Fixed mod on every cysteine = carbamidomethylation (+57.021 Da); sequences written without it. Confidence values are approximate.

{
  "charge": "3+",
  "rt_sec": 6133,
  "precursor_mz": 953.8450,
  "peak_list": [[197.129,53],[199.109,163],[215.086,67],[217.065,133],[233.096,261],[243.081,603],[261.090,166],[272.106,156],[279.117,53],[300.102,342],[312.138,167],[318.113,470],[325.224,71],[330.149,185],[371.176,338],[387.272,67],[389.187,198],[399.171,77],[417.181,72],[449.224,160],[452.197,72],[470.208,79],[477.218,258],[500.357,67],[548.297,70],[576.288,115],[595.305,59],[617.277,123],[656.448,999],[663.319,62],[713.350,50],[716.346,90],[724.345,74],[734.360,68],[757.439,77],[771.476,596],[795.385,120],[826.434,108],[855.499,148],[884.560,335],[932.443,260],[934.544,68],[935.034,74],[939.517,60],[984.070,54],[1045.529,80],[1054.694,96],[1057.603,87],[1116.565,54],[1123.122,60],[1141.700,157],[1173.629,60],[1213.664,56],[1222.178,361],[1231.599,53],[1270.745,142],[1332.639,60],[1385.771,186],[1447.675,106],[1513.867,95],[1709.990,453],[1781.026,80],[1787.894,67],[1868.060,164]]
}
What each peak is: [(197.13, "internal-VP"), (199.11, "internal-PT"), (233.10, "a2+"), (243.08, "b2-H2O+"), (261.09, "b2+"), (279.12, "internal-MF"), (300.10, "b3-H2O+"), (312.14, "internal-PTM-H2O"), (318.11, "b3+"), (325.22, "internal-PVK"), (330.15, "internal-PTM"), (387.27, "y3+"), (389.19, "a4+"), (399.17, "b4-H2O+"), (417.18, "b4+"), (477.22, "internal-PTMF"), (500.36, "y4+"), (576.29, "internal-PTMFV"), (656.45, "y6+"), (663.32, "internal-PTMFVS"), (757.44, "y14++"), (771.48, "y7+"), (795.39, "b15++"), (855.50, "y16++"), (884.56, "y8+"), (934.54, "y18++"), (984.07, "y19++"), (1057.60, "y20++"), (1123.12, "y21++"), (1141.70, "y11+"), (1213.66, "y23-NH3++"), (1222.18, "y23++"), (1270.75, "y12+"), (1385.77, "y13+"), (1513.87, "y14+"), (1709.99, "y16+"), (1781.03, "y17+"), (1868.06, "y18+")]
What it could be:
#1 EMGVPTMFVSAPVKDESGIIN[Deamidated]GVIVLR [secure, 99%]
Mods: deamidation on N21 | Precursor mass error: +7.3 ppm | Share of listed intensity explained: 75% | Bonds covered: 18 of 26 | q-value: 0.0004 | Measured neutral mass: 2858.513 Da

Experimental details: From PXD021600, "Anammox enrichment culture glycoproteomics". Organisms in this study: Candidatus Kuenenia stuttgartensis and Candidatus Brocadia sapporoensis. Sample details: material: enrichment culture biomass. Digestion protease: trypsin. Setup: Q Exactive, HCD.